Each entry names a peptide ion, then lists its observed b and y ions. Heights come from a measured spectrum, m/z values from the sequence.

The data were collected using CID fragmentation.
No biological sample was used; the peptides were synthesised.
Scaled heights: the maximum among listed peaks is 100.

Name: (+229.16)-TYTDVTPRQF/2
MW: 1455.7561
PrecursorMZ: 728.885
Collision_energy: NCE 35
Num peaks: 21
324.677 1 y5++
331.218 4 b1
374.211 1 y6++
431.725 6 y7++
450.246 2 y3
482.248 2 y8++
494.281 5 b2
547.299 21 y4
563.780 9 y9++
582.317 23 b8++
595.329 36 b3
646.346 83 b9++
648.346 1 y5
710.356 100 b4
747.415 51 y6
809.424 10 b5
862.442 3 y7
910.472 20 b6
963.489 5 y8
1007.525 2 b7
1126.553 10 y9

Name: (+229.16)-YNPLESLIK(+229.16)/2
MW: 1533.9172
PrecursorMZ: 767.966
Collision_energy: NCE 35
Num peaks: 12
376.276 67 y1
393.234 33 b1
489.360 33 y2
507.276 83 b2
689.476 83 y4
717.413 17 b4
818.518 17 y5
846.456 50 b5
1028.655 100 y7
1046.572 33 b7
1142.698 50 y8
1159.656 33 b8

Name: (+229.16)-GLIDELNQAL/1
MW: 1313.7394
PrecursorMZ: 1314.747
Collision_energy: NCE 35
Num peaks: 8
400.276 5 b2
513.360 12 b3
628.387 76 b4
757.429 45 b5
870.513 40 b6
984.556 44 b7
1112.615 94 b8
1183.652 100 b9

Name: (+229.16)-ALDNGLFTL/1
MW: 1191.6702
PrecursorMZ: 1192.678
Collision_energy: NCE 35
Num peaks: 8
414.291 7 b2
529.318 60 b3
643.361 16 b4
700.383 30 b5
813.467 76 b6
892.477 2 y8
960.535 100 b7
1061.583 82 b8

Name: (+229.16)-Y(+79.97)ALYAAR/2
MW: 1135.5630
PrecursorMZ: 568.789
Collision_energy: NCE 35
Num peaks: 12
175.119 30 y1
246.156 25 y2
317.193 48 y3
473.200 15 b1
480.257 28 y4
544.237 22 b2
593.341 10 y5
657.321 66 b3
664.378 14 y6
820.384 100 b4
891.422 90 b5
962.459 76 b6

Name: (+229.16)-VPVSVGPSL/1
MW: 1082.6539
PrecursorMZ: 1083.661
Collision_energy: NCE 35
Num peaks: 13
316.187 3 y3
329.239 14 b1
373.208 6 y4
426.291 3 b2
472.277 8 y5
525.360 21 b3
559.309 10 y6
612.392 41 b4
711.460 62 b5
755.430 100 y8
768.482 40 b6
865.534 2 b7
952.567 24 b8